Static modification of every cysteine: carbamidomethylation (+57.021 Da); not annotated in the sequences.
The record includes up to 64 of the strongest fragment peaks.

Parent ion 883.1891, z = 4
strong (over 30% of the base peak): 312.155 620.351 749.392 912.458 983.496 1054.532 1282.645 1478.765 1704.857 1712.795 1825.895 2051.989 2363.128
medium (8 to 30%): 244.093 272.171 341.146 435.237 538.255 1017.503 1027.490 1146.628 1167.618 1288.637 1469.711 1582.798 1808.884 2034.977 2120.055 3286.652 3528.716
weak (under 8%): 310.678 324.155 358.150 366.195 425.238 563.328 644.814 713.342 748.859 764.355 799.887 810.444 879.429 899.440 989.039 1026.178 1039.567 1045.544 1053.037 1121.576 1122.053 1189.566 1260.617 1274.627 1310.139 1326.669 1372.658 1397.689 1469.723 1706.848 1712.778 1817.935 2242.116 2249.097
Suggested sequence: NEPLPTDREHVHATDLPEPVDLAAYEGKYPR (confident)
Modifications: none
Formula: C156H237N43O51
Precursor mass error: -0.0 ppm
Cleavages seen: 20 of 30
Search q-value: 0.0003
From protein: Uncharacterized protein (NVIE_006130, A0A060HML3)
Precursor neutral mass: 3528.727 Da
Order not fixed by the main ion series: N1-E2, P5-H10, T14-D15, P17-E18, P19-V20, P30-R31
Explained peaks: 272.171 -> y2, 435.237 -> y3, 563.328 -> y4, 620.351 -> y5, 310.678 -> y5^2, 749.392 -> y6, 912.458 -> y7, 983.496 -> y8, 1054.532 -> y9, 1167.618 -> y10, 1282.645 -> y11, 1478.765 -> y13, 1704.857 -> y15, 1817.935 -> y16, 1017.503 -> y18^2, 1053.037 -> y19^2, 2242.116 -> y20, 1121.576 -> y20^2, 1026.178 -> y27^3, 3286.652 -> y29, 244.093 -> b2, 341.146 -> b3, 1189.566 -> b10, 1288.637 -> b11, 644.814 -> b11^2, 713.342 -> b12^2, 748.859 -> b13^2, 1712.795 -> b15, 1825.895 -> b16, 2051.989 -> b18, 2363.128 -> b21, 366.195 -> y6-H2O^2, 1808.884 -> b16-NH3, 2034.977 -> b18-NH3, 312.155 -> int(PVD), 324.155 -> int(PEP), 425.238 -> int(PVDL), 538.255 -> int(PEPVD)

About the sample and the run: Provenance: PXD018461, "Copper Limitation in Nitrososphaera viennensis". organism=Nitrososphaera viennensis EN76. Experimental condition: strain: EN76; material: cells; treatment: copper limitation (TETA chelator); time: 13 days; extract: TRIzol protein extract. Protein cleavage by trypsin. Analysis was carried out on Q Exactive Plus. Fragments with a clear isotope pattern were recalculated as singly charged ions.